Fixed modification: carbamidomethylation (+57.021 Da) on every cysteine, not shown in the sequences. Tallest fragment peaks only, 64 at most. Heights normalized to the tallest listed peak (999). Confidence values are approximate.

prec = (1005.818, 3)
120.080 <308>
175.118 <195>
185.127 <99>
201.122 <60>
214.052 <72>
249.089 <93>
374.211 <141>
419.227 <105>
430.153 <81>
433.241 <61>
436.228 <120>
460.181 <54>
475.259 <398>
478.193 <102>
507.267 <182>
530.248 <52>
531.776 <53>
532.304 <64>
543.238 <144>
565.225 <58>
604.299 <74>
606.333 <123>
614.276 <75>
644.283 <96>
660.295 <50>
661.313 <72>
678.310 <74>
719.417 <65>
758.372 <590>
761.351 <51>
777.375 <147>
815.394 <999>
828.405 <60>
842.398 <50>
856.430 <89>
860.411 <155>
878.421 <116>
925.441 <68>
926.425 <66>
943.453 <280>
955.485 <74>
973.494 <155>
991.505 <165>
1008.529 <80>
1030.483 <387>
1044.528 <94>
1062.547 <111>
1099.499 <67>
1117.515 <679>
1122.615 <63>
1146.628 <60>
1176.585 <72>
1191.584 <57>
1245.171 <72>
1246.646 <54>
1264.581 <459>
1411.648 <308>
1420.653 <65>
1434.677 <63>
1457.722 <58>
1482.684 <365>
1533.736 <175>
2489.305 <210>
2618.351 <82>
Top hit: TM[+15.9949]TQSLVTLAEDNIAFFSSQGPGETAQR
Certainty: 0.99
Modifications: oxidation on M2; Formula: C128H203N35O47S; Monoisotopic mass: 3014.4291 Da; Backbone bonds with an ion: 22 of 27; Protein: Hormone-sensitive lipase (LIPE, Q05469); Protein positions: 306-333; Residues whose order the peaks leave open: T1-M2, T3-Q4, D12-N13, P22-G23, A26-Q27
Fragment ions: y8 at 815.394, y11 at 1117.515, y7 at 758.372, y12 at 1264.581, y4 at 475.259, y10 at 1030.483, y14 at 1482.684, y13 at 1411.648, imm F at 120.080, y9 at 943.453, y1 at 175.118, b14 at 1533.736, b9 at 991.505, b9-H2O at 973.494, b8-H2O at 860.411, b7 at 777.375, y3 at 374.211, b8 at 878.421, b10 at 1062.547, b4 at 478.193, LA internal at 185.127, b10-H2O at 1044.528, b2 at 249.089, AEDN internal at 430.153, y5 at 604.299, b6 at 678.310, y9-H2O at 925.441, y11-H2O at 1099.499, y9-NH3 at 926.425, b13 at 1420.653, SL internal at 201.122, b5 at 565.225, b11 at 1191.584, b4-H2O at 460.181, b6-H2O at 660.295

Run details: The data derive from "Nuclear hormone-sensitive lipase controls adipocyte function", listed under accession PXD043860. Source organism: Homo sapiens. Peptides were generated by digestion with trypsin. The experiment used Q Exactive as its mass spectrometer. Note that fragments of known charge are reported as if singly charged.